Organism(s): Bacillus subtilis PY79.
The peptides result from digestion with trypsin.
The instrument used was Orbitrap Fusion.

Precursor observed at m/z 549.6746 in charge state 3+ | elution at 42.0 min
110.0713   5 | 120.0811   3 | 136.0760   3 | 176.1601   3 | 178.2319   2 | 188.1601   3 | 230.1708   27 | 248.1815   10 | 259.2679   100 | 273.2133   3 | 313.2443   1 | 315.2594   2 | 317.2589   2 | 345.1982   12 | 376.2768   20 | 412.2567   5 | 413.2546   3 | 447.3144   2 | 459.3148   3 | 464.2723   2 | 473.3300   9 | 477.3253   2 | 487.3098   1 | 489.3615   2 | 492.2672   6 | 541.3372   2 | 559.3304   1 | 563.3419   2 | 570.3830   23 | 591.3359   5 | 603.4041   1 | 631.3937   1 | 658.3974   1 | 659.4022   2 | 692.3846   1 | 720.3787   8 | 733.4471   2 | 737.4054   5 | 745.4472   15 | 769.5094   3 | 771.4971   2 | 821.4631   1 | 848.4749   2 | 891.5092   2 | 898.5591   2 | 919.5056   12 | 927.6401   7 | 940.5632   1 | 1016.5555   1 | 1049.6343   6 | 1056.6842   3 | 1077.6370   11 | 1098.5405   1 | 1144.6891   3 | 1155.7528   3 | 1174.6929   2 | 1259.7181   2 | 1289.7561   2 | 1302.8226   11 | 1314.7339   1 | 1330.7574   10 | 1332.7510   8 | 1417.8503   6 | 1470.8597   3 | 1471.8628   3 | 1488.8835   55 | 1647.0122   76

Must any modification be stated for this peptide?
Yes. Modification entry: a TMT 6/10/11-plex tag on the N-terminus, deamidation on N1, a TMT 6/10/11-plex tag on K5 and a TMT 6/10/11-plex tag on K8.

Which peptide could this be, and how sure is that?
(tmt)-N(deam)FVEK(tmt)PPK(tmt) (secure)

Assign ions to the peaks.
1647.01 p
230.17 cleaved tag
570.38 y3
376.28 y1
345.20 b1
1077.64 b5
1302.82 y7
473.33 y2
720.38 b4
927.64 y4
492.27 b2
591.34 b3
1155.75 y6
1056.68 y5
120.08 immonium F
563.34 a3
733.45 int(FVEK(tmt))
464.27 a2
1174.69 b6
692.38 a4

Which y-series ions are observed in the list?
y1, y2, y3, y4, y5, y6 and y7.